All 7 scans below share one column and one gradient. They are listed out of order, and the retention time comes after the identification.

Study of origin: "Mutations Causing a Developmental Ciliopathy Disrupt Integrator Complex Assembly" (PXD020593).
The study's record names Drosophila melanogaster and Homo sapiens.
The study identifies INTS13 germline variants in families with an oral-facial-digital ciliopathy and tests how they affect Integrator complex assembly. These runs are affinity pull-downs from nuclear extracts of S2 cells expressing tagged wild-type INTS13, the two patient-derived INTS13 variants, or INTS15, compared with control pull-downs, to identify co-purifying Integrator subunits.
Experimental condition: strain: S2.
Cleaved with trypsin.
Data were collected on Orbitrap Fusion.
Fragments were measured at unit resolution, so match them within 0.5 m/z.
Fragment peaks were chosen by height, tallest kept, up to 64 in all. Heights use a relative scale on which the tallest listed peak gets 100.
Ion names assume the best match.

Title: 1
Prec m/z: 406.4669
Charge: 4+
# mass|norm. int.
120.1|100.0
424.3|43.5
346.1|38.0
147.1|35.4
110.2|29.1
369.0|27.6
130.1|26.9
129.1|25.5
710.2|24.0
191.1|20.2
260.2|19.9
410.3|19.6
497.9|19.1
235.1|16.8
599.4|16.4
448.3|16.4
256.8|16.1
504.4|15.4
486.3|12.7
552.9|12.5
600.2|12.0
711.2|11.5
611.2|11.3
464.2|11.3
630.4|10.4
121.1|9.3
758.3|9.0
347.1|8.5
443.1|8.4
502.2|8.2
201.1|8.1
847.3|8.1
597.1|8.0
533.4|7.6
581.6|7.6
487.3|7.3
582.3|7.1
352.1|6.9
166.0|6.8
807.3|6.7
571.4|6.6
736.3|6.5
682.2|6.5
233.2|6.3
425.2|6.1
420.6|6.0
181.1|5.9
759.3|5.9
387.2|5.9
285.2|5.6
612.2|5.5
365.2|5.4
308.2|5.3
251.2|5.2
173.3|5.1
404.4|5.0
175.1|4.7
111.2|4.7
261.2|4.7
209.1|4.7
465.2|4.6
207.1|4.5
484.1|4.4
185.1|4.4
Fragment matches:
147.1  y1
260.2  y2
464.2  y4
611.2  y5
758.3  y6
448.3  y7++
533.4  y9++
630.4  y11++
308.2  b6++
682.2  b12++
129.1  y1-H2O
130.1  y1-NH3
209.1  b2-H2O
346.1  b3-H2O
443.1  b4-H2O
597.1  b6-H2O
424.3  b8-H2O++
497.9  b9-H2O++
110.2  immonium H
120.1  immonium F
465.2  y4 isotope
612.2  y5 isotope
Proposed sequence: EPHPPGLHFFGFIK - confident
RT: 24.4 min

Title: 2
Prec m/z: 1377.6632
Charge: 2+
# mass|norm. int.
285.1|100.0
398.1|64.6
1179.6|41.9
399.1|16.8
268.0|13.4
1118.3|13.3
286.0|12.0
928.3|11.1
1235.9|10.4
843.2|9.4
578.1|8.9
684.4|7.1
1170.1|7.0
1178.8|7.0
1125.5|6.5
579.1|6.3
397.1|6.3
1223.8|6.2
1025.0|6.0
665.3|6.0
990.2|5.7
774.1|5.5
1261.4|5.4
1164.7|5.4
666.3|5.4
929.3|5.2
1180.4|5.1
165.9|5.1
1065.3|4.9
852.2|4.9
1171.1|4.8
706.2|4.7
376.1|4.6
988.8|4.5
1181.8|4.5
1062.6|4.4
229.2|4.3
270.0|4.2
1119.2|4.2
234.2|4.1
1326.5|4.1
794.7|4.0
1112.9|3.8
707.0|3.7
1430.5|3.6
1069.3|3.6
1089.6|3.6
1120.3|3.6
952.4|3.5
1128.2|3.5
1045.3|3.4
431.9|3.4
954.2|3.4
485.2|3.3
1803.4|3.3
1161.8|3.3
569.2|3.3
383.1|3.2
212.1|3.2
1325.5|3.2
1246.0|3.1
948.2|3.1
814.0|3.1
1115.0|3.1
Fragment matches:
234.2  y2
578.1  y5
706.2  y6
843.2  y7
990.2  y8
1118.3  y9
1045.3  y18++
1235.9  y22++
285.1  b2
398.1  b3
665.3  b6
952.4  b9
1325.5  b12
928.3  y16-H2O++
268.0  b2-NH3
399.1  b3 isotope
1119.2  y9 isotope
Proposed sequence: FHIPAVESAEEDPVDKFHQNVMSK - confident
RT: 22.2 min

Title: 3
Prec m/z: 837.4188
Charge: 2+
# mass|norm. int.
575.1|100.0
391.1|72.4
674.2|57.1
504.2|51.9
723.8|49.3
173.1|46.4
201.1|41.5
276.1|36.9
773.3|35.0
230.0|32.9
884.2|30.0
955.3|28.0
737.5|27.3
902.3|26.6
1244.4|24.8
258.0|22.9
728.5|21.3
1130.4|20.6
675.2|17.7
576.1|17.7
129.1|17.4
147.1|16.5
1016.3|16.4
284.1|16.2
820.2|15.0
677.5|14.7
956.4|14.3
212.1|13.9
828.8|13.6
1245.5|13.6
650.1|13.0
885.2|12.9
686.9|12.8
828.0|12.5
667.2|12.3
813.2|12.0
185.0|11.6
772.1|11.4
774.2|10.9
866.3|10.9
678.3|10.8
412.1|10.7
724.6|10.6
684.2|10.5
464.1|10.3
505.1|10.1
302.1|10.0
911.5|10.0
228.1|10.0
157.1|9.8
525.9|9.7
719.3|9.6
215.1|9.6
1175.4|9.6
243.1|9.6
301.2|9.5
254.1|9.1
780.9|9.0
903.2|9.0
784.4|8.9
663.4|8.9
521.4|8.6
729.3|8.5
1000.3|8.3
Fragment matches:
147.1  y1
276.1  y2
391.1  y3
504.2  y4
575.1  y5
674.2  y6
773.3  y7
902.3  y8
1016.3  y9
1130.4  y10
1244.4  y11
686.9  y12++
737.5  y13++
201.1  b2
302.1  b3
772.1  b7
1000.3  b9
258.0  y2-H2O
284.1  b3-H2O
412.1  b4-H2O
884.2  b8-NH3
173.1  a2
505.1  y4 isotope
576.1  y5 isotope
675.2  y6 isotope
774.2  y7 isotope
885.2  b8-NH3 isotope
903.2  y8 isotope
1245.5  y11 isotope
Proposed sequence: SLTQNNNEVVALDEK - confident
RT: 18.0 min

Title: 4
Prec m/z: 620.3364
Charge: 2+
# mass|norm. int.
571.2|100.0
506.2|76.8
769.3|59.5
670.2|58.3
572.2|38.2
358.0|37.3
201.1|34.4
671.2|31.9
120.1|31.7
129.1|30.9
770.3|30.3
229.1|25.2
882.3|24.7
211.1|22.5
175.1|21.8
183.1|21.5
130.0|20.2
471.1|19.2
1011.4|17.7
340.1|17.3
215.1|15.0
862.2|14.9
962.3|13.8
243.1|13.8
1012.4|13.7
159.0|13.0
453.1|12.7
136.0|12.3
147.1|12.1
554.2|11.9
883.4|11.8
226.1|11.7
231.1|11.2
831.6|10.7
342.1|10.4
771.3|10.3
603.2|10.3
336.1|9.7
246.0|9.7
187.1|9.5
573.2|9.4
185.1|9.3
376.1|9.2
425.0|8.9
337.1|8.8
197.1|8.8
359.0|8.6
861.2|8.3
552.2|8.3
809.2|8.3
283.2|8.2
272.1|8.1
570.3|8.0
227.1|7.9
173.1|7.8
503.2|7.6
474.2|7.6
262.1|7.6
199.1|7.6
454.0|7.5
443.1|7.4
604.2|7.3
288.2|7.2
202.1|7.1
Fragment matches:
175.1  y1
474.2  y4
571.2  y5
670.2  y6
769.3  y7
882.3  y8
1011.4  y9
506.2  y9++
229.1  b2
358.0  b3
471.1  b4
570.3  b5
272.1  y2-NH3
340.1  b3-H2O
453.1  b4-H2O
552.2  b5-H2O
201.1  a2
443.1  a4
359.0  b3 isotope
572.2  y5 isotope
671.2  y6 isotope
770.3  y7 isotope
883.4  y8 isotope
1012.4  y9 isotope
Proposed sequence: EVEIVVPANNR - confident
RT: 18.3 min

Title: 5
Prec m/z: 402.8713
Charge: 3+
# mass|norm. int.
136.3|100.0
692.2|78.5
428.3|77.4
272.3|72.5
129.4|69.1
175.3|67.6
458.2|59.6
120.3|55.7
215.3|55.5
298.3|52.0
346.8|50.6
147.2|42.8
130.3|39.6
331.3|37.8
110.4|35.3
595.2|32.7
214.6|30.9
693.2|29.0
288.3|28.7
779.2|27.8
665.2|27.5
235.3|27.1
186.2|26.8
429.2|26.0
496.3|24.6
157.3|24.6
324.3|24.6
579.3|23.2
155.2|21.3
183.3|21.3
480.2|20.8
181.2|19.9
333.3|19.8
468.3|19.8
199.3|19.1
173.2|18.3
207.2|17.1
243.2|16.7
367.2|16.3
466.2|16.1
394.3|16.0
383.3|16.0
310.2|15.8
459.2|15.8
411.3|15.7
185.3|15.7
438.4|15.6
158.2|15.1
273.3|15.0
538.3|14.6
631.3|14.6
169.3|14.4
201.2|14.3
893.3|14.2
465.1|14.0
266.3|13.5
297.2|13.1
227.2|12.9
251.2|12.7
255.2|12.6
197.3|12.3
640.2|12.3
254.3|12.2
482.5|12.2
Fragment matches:
175.3  y1
272.3  y2
458.2  y3
595.2  y4
692.2  y5
346.8  y5++
779.2  y6
893.3  y7
243.2  b2
428.3  b4
468.3  b8++
215.3  a2
429.2  b4 isotope
459.2  y3 isotope
693.2  y5 isotope
Proposed sequence: LEANSPHWPR - confident
RT: 13.6 min

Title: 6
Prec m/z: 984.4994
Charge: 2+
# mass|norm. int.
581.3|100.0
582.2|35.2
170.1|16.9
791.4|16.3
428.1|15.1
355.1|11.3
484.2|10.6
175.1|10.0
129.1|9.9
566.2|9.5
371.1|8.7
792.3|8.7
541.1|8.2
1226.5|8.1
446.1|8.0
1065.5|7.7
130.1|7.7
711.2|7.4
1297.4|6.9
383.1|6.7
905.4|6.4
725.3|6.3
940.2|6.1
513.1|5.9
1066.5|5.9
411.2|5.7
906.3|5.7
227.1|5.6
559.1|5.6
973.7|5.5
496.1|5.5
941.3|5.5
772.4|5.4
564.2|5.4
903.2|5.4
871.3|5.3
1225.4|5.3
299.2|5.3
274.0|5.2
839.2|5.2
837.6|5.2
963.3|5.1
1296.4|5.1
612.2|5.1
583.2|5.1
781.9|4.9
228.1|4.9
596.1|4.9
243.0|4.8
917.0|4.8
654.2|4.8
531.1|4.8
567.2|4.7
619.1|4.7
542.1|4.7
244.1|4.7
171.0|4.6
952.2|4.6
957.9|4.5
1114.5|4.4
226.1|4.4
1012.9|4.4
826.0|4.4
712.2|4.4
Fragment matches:
175.1  y1
274.0  y2
484.2  y4
581.3  y5
791.4  y7
905.4  y8
1065.5  y9
446.1  b4
559.1  b5
903.2  b8
564.2  y5-NH3
243.0  b2-H2O
371.1  b3-H2O
428.1  b4-H2O
541.1  b5-H2O
654.2  b6-H2O
725.3  b7-H2O
531.1  a5
582.2  y5 isotope
792.3  y7 isotope
1066.5  y9 isotope
Proposed sequence: EMQGILAC[Carbamidomethyl]C[Carbamidomethyl]NPIPPLVR - confident
RT: 29.9 min

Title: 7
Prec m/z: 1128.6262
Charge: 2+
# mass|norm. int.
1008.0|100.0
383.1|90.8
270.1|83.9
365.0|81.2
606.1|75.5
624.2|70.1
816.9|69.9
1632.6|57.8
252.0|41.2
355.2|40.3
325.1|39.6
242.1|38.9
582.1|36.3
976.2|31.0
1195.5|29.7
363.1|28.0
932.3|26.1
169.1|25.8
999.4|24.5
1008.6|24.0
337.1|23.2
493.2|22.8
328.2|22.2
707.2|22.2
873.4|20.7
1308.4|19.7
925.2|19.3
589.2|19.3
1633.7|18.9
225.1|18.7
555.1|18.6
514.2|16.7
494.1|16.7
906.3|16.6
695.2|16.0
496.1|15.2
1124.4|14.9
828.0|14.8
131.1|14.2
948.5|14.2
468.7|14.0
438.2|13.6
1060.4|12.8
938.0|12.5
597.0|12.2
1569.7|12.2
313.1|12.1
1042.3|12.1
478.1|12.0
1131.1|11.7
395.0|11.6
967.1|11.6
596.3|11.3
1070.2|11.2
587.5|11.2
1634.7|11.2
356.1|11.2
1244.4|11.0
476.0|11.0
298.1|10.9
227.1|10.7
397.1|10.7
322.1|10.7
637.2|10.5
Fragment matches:
582.1  y4
695.2  y5
925.2  y7
1124.4  y9
1195.5  y10
1308.4  y11
1632.6  y14
816.9  y14++
873.4  y15++
1008.0  y18++
242.1  b2
624.2  b6
948.5  b9
589.2  y10-H2O++
225.1  b2-NH3
493.2  b5-H2O
606.1  b6-H2O
596.3  a6
322.1  y2 or b3-NH3
1633.7  y14 isotope
Proposed sequence: LQPATLPQVLAQATEILFM[Oxidation]R - confident
RT: 43.3 min